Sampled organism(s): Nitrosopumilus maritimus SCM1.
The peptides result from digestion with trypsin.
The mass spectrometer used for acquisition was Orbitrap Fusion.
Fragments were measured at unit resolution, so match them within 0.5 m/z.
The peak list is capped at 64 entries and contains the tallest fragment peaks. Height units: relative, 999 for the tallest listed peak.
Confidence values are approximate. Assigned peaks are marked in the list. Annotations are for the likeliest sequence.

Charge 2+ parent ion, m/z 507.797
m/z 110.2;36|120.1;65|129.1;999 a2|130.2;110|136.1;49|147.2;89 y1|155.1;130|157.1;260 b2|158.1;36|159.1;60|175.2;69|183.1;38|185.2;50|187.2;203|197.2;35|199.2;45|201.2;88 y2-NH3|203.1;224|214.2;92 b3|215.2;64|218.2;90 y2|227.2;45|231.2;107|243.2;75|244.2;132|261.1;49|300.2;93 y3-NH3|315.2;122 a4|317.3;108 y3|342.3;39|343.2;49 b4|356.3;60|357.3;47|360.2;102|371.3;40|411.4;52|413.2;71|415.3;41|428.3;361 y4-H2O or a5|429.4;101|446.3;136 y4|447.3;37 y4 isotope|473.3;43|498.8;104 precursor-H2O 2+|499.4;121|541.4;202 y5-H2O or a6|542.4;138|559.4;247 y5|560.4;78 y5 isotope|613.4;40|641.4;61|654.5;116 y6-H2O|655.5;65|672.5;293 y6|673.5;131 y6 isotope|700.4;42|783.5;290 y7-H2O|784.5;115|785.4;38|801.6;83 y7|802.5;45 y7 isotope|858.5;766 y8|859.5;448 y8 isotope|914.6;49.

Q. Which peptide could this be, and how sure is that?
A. GVGEILEVAK - near certain

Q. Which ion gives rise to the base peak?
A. You are looking at a2 at m/z 129.1, which corresponds to the first 2 residues (GV), charge 1+, minus CO.

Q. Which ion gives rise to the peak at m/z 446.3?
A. Peak at m/z 446.3, assigned y4: the last 4 residues (EVAK), charge 1+.

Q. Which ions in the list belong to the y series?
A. y1, y2, y3, y4, y5, y6, y7 and y8.